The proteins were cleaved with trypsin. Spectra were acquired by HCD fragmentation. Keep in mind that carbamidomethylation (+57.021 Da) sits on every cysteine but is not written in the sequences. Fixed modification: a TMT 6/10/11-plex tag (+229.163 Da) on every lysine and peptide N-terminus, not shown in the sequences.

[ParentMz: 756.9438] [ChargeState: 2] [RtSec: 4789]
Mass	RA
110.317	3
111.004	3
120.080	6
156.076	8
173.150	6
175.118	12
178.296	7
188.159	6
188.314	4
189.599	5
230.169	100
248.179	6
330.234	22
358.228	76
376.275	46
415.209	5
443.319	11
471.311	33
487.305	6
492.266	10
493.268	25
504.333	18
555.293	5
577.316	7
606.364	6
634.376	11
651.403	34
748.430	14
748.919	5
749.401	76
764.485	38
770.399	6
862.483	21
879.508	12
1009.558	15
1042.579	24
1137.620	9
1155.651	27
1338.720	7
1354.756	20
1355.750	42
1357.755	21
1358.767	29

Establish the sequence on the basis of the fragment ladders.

Since the precursor at m/z 756.9438 has charge 2+, its neutral mass is 1511.873 Da.

y ions read from the C-terminal end; the starting point is water plus a proton (19.018):
y1 376.275: +357.257 = K(+229.16)
y2 504.333: +128.058 = Q
y3 651.403: +147.070 = F
y4 764.485: +113.082 = L/I
y5 879.508: +115.023 = D
y6 1042.579: +163.071 = Y
y7 1155.651: +113.072 = L/I
From the last y ion to the whole peptide (MH+): 357.23 = Q with the terminal +229.16

Reading the b ions from the N-terminus, with a proton (1.007) as the start:
b1 358.228: +357.221 = Q with the terminal +229.16
b2 471.311: +113.083 = L/I
b3 634.376: +163.065 = Y
b4 749.401: +115.025 = D
b5 862.483: +113.082 = L/I
b6 1009.558: +147.075 = F
b7 1137.620: +128.062 = Q
MH+ less water exceeds the last b ion by 357.25, corresponding to K(+229.16)

matched_peptide = QIYDIFQK; calculated_mass = 1511.875 Da. Caveat: nothing in these steps tells L from I.

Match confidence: secure
Fragment assignments:
230.169  cleaved tag
749.401  b4
358.228  b1
376.275  y1
764.485  y4
651.403  y3
471.311  b2
1155.651  y7
1042.579  y6
330.234  a1
862.483  b5
504.333  y2
1009.558  b6
748.430  prec-NH3 2+
879.508  y5
443.319  a2
634.376  b3
1137.620  b7
487.305  y2-NH3
120.080  immonium F